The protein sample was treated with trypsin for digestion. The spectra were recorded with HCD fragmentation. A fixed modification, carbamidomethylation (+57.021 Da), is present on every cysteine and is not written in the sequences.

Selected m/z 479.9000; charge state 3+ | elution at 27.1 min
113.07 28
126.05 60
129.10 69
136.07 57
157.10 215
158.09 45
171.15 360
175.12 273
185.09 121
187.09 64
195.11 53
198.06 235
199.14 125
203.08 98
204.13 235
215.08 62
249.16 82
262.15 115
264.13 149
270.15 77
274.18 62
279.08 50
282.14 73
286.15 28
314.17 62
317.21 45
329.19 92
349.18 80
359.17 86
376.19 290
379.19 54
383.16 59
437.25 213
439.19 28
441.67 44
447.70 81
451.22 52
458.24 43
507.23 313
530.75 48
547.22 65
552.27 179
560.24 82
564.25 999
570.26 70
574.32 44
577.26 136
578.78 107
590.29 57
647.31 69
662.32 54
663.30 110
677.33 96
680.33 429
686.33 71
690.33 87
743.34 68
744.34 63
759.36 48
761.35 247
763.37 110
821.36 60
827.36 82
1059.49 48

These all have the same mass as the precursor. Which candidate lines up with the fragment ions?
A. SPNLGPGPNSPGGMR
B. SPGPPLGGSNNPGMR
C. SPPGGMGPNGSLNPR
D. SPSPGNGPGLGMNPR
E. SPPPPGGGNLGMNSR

Candidate E. The counts of b and y ions that match are 2 for A, 2 for B, 4 for C, 2 for D and 14 for E.

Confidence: 99%
Peak identities: 157.10 [a2], 158.09 [y1-NH3], 175.12 [y1], 185.09 [b2], 195.11 [internal PP], 262.15 [y2], 264.13 [b3-H2O], 282.14 [b3], 349.18 [internal PPPG], 359.17 [y3-NH3], 376.19 [y3], 379.19 [b4], 383.16 [internal PGGGN], 458.24 [b5-H2O], 507.23 [y4], 547.22 [y5-NH3], 564.25 [y5], 570.26 [y12-NH3^2], 578.78 [y12^2], 590.29 [b7], 647.31 [b8], 677.33 [y6], 743.34 [b9-H2O], 761.35 [b9], 1059.49 [y11]